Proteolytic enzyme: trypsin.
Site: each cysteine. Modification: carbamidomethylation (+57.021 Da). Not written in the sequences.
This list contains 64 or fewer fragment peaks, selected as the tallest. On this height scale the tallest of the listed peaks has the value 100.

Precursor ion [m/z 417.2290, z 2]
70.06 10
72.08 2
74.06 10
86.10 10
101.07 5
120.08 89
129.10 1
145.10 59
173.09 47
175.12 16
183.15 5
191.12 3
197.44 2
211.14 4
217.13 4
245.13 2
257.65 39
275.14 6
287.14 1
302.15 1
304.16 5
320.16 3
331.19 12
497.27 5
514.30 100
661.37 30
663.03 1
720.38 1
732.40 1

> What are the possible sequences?
TAFPIER
Confidence in the match: 99%

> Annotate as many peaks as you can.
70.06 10 immonium P
72.08 2 ?
74.06 10 a1
86.10 10 immonium L/I
101.07 5 ?
120.08 89 immonium F
129.10 1 ?
145.10 59 a2
173.09 47 b2
175.12 16 y1
183.15 5 int(PI-CO)
191.12 3 ?
197.44 2 ?
211.14 4 int(PI)
217.13 4 int(FP-CO)
245.13 2 int(FP)
257.65 39 y4^2+
275.14 6 ?
287.14 1 y2-NH3
302.15 1 b3-H2O
304.16 5 y2
320.16 3 b3
331.19 12 y5^2+
497.27 5 y4-NH3
514.30 100 y4
661.37 30 y5
663.03 1 ?
720.38 1 ?
732.40 1 y6

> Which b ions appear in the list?
b2 and b3.